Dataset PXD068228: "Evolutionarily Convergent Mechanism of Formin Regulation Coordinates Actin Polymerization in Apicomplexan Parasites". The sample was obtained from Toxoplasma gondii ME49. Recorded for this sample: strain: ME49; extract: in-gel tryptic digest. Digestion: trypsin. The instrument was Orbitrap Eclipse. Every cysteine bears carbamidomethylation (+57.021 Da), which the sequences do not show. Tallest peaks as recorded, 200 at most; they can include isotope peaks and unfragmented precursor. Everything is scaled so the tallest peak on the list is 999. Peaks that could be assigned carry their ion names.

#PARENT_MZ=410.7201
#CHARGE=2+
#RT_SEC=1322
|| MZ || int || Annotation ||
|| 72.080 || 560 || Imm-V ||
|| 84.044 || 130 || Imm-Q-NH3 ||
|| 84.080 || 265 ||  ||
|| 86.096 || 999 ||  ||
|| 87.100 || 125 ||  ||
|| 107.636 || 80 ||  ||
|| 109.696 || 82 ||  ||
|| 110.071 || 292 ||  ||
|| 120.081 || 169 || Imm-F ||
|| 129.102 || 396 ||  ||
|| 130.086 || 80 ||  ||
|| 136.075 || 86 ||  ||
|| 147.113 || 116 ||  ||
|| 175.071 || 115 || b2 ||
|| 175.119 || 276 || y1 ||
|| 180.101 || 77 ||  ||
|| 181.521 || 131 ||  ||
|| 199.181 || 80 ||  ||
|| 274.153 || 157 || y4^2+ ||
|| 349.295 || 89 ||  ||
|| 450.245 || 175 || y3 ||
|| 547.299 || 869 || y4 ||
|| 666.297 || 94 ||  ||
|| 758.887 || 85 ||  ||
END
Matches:
- SSVPFQR: 0.98
Modifications: none | Chemical formula: C36H57N11O11 | Calculated mass: 819.4239 Da | Explained intensity: 44% | Backbone bonds with an ion: 4 of 6 | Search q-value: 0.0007 | Protein match: Cell-cycle-control protein (Translation regulation), putative (TGME49_320430, A0A125YY09) | Protein's organism: Toxoplasma gondii | Order not shown by the fragments: F5-Q6